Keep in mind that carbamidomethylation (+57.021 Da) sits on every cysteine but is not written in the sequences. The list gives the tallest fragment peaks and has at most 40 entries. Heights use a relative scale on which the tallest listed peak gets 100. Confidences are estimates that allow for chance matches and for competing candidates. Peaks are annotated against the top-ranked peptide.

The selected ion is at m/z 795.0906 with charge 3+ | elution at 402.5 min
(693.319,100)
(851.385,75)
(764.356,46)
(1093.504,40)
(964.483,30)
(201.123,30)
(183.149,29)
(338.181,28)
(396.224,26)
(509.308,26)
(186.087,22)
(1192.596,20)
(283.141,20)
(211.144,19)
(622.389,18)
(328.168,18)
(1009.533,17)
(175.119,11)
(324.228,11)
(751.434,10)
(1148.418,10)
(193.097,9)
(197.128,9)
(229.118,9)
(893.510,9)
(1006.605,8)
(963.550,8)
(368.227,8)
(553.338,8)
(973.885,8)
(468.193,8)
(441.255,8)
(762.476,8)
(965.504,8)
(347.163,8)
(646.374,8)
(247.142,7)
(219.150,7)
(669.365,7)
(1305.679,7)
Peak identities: {"y(1) +R": 175.12, "y(2) +Y": 338.18, "y(5) +PEE": 693.32, "y(5)(2+)": 347.16, "y(6) +A": 764.36, "y(7) +S": 851.39, "y(8) +I": 964.48, "y(9) +E": 1093.50, "y(10) +V": 1192.60, "y(11) +L": 1305.68, "b(2) +AN": 186.09, "b(3) +P": 283.14, "b(4) +I": 396.22, "b(5) +I": 509.31, "b(6) +L": 622.39, "b(7) +E": 751.43, "a(4)": 368.23, "int. PI-28": 183.15, "int. PV": 197.13, "int. IS": 201.12, "int. PI": 211.14, "int. VE": 229.12, "int. PII": 324.23, "int. PVM": 328.17, "int. PVML": 441.26, "int. PVMLVE": 669.37}
First choice: ANPIILEPVMLVEISAPEEYR [confident, 99%]
Explained intensity: 84%
Bond coverage: 15 of 20
From protein: Elongation factor G, mitochondrial (TRIADDRAFT_50837, B3S7N0)
Observed mass: 2382.250 Da

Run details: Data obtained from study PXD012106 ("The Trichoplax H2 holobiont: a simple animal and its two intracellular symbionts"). The material is from Trichoplax sp. H2. Sample details: material: whole animals. Proteins were digested with trypsin. The peptide ions were fragmented by HCD; the mass spectrometer was Q Exactive.